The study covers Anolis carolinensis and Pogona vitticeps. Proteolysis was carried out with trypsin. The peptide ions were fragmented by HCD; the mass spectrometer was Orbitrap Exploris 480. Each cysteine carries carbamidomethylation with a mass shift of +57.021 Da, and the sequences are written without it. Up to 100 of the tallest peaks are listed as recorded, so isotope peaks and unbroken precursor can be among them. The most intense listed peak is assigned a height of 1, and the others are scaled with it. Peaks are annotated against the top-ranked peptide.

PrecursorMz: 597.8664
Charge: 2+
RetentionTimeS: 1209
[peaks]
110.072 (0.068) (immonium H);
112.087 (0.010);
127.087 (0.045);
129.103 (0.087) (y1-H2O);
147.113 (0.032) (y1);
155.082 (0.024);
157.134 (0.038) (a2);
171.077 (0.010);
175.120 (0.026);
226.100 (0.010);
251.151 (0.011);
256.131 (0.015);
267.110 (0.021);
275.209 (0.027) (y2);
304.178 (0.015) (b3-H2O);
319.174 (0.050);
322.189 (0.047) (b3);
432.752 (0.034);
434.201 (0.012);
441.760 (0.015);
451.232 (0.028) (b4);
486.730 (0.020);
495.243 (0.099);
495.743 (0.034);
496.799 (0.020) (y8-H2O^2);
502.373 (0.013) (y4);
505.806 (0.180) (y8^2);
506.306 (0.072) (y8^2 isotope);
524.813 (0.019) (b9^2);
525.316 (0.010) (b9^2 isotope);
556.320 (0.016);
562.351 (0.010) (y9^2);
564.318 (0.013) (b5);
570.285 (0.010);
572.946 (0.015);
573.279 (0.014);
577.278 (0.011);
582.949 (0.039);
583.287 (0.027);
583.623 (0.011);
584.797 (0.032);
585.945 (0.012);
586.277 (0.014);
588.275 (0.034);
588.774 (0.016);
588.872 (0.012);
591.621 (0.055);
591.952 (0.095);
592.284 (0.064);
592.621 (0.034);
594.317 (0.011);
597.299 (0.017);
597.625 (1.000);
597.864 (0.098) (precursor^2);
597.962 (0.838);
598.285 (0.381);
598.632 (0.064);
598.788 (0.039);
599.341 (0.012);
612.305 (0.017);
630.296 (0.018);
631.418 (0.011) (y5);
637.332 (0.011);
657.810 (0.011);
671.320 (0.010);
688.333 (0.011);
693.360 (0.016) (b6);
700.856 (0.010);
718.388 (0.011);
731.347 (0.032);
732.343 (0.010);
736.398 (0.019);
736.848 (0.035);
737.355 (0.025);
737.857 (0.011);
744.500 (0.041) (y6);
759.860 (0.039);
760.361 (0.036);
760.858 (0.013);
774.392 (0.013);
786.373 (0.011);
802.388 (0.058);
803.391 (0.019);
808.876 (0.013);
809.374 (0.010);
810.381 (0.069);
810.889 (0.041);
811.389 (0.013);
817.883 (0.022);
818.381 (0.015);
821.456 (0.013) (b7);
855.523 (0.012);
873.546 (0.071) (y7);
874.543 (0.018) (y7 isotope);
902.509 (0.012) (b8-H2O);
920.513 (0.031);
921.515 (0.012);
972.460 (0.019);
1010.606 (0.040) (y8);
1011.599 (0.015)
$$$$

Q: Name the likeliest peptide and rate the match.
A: AIHELEKVKK
Probability correct: 99%

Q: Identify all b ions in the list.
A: b3, b4, b5, b6, b7 and b9.

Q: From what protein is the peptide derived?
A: Myosin tail domain-containing protein (A0A803SV09, Anolis carolinensis), residues 477 to 486; the same sequence is also encoded elsewhere (other genes: 5).

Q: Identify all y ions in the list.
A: y1, y2, y4, y5, y6, y7, y8 and y9.